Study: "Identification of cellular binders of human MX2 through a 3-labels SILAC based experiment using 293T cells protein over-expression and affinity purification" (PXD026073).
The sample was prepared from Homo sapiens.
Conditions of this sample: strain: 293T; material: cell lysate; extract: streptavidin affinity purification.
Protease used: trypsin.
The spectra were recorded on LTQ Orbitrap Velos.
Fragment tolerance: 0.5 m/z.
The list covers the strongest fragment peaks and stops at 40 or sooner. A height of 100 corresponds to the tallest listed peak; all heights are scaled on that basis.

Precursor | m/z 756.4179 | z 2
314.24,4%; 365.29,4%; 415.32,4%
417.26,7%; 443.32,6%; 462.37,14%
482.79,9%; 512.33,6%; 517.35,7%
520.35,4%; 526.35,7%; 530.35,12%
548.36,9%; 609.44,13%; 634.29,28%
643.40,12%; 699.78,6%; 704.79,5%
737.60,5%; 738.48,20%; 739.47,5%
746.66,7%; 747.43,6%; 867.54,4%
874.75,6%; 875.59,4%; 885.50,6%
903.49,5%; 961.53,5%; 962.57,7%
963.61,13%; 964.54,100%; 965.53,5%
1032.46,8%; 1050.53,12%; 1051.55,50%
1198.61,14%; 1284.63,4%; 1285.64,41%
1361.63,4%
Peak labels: y3 +TLK[+4.0251] 365.29, y4 +P 462.37, y5 +F 609.44, y6 +E 738.48, y7 +E 867.54, y8 +P 964.54, y8 2+ 482.79, y9 +S 1051.55, y9 2+ 526.35, y10 +F 1198.61, y11 +S 1285.64, y11 2+ 643.40, b3 +LLS 314.24, b5 +FS 548.36, b8 +PEE 903.49, b9 +F 1050.53, b12 +PTL 1361.63, y9-H2O 2+ 517.35, y11-H2O 2+ 634.29, b4-H2O 443.32, b5-H2O 530.35, b8-H2O 885.50, b9-H2O 1032.46, a5 520.35, y6 isotope 739.47, y8 isotope 965.53
Candidates, best first: {"LLSFSPEEFPTLK[+4.0251]": "99%"}
Modifications: a SILAC label on K13
Formula: C72H106[2H]4N14O21
Theoretical neutral mass: 1510.8221 Da
Matched intensity: 83%
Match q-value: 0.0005
Measured neutral mass: 1510.821 Da
Stretches of unproven order: T11-L12